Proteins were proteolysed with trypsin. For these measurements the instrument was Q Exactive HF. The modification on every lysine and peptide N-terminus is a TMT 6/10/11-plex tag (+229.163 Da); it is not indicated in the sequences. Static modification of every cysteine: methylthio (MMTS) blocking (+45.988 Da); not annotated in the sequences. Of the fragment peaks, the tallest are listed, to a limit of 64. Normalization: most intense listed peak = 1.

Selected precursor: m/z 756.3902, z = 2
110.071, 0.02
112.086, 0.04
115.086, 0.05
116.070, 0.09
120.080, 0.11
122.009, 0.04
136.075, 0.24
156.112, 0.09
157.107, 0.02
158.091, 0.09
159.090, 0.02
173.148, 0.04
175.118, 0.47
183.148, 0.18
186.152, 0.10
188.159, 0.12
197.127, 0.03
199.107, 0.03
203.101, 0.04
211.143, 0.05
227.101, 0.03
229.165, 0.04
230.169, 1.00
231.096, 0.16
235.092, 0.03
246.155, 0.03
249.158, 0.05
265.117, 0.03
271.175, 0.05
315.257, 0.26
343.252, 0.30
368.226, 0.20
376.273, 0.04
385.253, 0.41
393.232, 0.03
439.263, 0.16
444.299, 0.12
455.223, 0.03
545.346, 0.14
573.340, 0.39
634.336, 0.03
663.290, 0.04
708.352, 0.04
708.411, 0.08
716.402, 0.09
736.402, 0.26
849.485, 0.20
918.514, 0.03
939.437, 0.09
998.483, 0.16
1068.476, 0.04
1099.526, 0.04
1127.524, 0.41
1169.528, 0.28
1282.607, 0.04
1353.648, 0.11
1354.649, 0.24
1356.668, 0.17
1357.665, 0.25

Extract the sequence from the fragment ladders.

The 2+ precursor at m/z 756.3902 corresponds to a neutral mass of 1510.766 Da.

y ions in order from the C-terminus, measured from water plus a proton (19.018):
y1 175.118: +156.100 = R
y3 385.253: +210.135 = a gap, perhaps L/I + P
y5 663.290: +278.037 = a gap, perhaps C(+45.99) + E
y7 939.437: +276.147 = a gap, perhaps L/I + Y
y8 1068.476: +129.039 = E
y9 1169.528: +101.052 = T
From the final y ion to the whole peptide (MH+): 342.25 = L/I with the terminal +229.16

The b-ion series, read from the N-terminus, with a start of 1.007 (one proton):
b1 343.252: +342.245 = L/I with the terminal +229.16
b2 444.299: +101.047 = T
b3 573.340: +129.041 = E
b4 736.402: +163.062 = Y
b5 849.485: +113.083 = L/I
b6 998.483: +148.998 = C(+45.99)
b7 1127.524: +129.041 = E
From: last b ion; to: whole peptide (MH+ - H2O); difference: 366.24 = an open gap

That gives LTEYLCE(210.135 Da)R; these steps do not settle the rest. Any L could be I.

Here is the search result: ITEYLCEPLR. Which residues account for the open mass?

- PL: calculated 210.137, observed 210.135
Whole peptide: calculated 1510.773 Da, measured 1510.766.

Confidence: 99%
Peak identities: 230.17 cleaved tag | 175.12 y1 | 1127.52 b7 | 385.25 y3 | 573.34 b3 | 343.25 b1 | 1169.53 y9 | 315.26 a1 | 736.40 b4 | 136.08 immonium Y | 849.49 b5 | 368.23 y3-NH3 | 183.15 internal PL-CO | 231.10 internal TE | 998.48 b6 | 545.35 a3 | 444.30 b2 | 939.44 y7 | 158.09 y1-NH3 | 708.41 a4 | 211.14 internal PL | 271.18 y2-NH3 | 1068.48 y8 | 112.09 immonium R-NH3 | 203.10 internal TE-CO | 1099.53 a7 | 663.29 y5 | 227.10 internal EP | 199.11 internal EP-CO | 157.11 y1-H2O